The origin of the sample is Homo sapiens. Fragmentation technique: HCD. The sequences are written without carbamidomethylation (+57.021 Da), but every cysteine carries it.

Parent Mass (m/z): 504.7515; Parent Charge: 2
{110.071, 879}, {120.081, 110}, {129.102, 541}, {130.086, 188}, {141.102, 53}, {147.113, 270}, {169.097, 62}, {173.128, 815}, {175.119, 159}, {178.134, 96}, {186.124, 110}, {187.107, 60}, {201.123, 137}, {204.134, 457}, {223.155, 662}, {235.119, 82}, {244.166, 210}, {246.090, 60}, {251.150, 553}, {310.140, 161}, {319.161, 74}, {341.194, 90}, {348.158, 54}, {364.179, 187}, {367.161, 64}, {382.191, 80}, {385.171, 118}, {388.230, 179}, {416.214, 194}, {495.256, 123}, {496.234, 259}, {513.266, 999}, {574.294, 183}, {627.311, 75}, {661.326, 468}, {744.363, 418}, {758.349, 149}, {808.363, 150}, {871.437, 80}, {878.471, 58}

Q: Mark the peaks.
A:
y5: 513.266
imm. H: 110.071
a2: 223.155
b2: 251.150
y1-H2O: 129.102
y2: 204.134
y1: 147.113
b4: 496.234
y4: 416.214
y1-NH3: 130.086
b3-H2O: 364.179
int. PPN[+0.9840]: 310.140
y7: 758.349
y2-H2O: 186.124
b3: 382.191
y8: 871.437
y6: 627.311
y3: 319.161
int. PPN[+0.9840]G: 367.161
int. MN: 246.090
y2-NH3: 187.107

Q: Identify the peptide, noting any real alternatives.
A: {"HLMNPPN[+0.9840]GK": 0.99}

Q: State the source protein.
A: UTP--glucose-1-phosphate uridylyltransferase (UGP2, Q16851), residues 266 to 274.

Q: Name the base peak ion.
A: m/z 513.266, ion y5, the last 5 residues (PPNGK), charge 1+.

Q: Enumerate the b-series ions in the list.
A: b2, b3 and b4.